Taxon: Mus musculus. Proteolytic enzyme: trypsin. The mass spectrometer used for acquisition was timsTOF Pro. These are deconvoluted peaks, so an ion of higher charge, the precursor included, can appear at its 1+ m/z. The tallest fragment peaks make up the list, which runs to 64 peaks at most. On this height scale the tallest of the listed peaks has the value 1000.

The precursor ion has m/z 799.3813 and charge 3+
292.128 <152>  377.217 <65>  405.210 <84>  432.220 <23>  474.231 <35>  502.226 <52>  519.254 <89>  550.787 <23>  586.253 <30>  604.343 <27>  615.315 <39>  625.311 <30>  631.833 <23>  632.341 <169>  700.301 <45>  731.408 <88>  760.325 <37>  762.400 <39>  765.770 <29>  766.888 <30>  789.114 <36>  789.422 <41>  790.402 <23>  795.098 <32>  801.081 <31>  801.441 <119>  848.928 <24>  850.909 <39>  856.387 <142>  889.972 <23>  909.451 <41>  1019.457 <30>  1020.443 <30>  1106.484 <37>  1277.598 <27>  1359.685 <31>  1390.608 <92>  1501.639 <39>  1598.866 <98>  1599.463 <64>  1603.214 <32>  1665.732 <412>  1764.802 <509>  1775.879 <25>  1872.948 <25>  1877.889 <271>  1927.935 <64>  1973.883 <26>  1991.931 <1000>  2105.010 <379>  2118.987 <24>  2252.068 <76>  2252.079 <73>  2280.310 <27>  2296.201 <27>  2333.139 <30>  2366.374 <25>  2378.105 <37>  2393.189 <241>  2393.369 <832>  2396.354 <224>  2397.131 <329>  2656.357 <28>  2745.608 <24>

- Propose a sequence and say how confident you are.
  SGFINLVFQHFSYGVNEM[Oxidation]YK
ID confidence: 99%
Lower-ranked matches: none

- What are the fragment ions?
  y16 (1991.931); y14 (1764.802); y13 (1665.732); y17 (2105.010); y15 (1877.889); b6 (632.341); b3 (292.128); y7 (856.387); y11 (1390.608); b5 (519.254); b7 (731.408); b4 (405.210); y18 (2252.079); a4 (377.217); y16-CH4SO (1927.935); b5-NH3 (502.226); y5 (700.301); b6-NH3 (615.315); y12-NH3 (1501.639); y9 (1106.484); b12-H2O (1359.685); y4 (586.253); y8 (1019.457); a6 (604.343); b15++ (848.928); int GFIN (432.220)